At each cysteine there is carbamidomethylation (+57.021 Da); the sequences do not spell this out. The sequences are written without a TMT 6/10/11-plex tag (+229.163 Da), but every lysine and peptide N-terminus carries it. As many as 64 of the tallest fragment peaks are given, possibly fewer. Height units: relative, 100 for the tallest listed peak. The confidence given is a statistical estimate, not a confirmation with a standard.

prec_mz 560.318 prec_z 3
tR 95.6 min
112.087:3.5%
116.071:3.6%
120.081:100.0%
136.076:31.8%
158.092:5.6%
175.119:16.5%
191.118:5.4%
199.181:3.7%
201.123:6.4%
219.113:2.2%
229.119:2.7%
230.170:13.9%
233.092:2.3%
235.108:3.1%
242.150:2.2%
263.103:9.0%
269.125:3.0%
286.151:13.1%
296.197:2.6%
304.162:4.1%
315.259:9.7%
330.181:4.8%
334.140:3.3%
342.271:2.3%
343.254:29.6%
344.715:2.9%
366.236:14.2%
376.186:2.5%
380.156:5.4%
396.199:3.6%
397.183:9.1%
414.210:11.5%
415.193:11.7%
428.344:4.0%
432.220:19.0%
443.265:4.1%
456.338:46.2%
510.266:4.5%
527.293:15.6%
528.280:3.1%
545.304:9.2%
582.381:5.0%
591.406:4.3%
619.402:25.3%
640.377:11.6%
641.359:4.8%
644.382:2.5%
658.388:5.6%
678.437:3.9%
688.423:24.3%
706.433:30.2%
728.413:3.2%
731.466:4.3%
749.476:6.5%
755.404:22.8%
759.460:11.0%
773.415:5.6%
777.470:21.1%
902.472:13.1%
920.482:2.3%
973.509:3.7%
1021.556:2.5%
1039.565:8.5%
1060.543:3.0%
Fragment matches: 175.119 [y1 +R], 286.151 [y2 +E[-18.0106]], 414.210 [y3 +Q], 527.293 [y4 +I], 640.377 [y5 +L], 755.404 [y6 +D], 902.472 [y7 +F], 973.509 [y8 +A], 1060.543 [y9 +S], 343.254 [b1 +I], 456.338 [b2 +L], 619.402 [b3 +Y], 706.433 [b4 +S], 777.470 [b5 +A], 1039.565 [b7 +FD], 158.092 [y1-NH3], 269.125 [y2-NH3], 396.199 [y3-H2O], 397.183 [y3-NH3], 510.266 [y4-NH3], 688.423 [b4-H2O], 759.460 [b5-H2O], 1021.556 [b7-H2O], 315.259 [a1], 428.344 [a2], 591.406 [a3], 678.437 [a4], 749.476 [a5], 191.118 [int AF-CO], 201.123 [int DL-CO], 219.113 [int AF], 229.119 [int DL], 235.108 [int FD-CO], 242.150 [int IQ], 263.103 [int FD], 334.140 [int AFD], 376.186 [int FDL], 112.087 [imm(R-NH3)], 120.081 [imm(F)], 136.076 [imm(Y)], 230.170 [intact tag]
Top hit: ILYSAFDLIQE[-18.0106]R, probability 0.85; else ILYSAFD[-18.0106]LIQER, probability 0.05
The doubt is over which residue is modified.
Mods: dehydration on E11
Monoisotopic mass: 1677.9293 Da
From protein: Small ribosomal subunit protein uS7 (rpsG, Q31PV3)
Residues: 42-53

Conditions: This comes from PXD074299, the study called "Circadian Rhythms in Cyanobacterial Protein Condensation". Biological source: Synechococcus elongatus PCC 7942 = FACHB-805. Sample details: strain: PCC 7942; time: dawn; extract: soluble supernatant fraction. Enzyme used for proteolysis: trypsin. How were the spectra acquired? On Orbitrap Fusion Lumos, using HCD.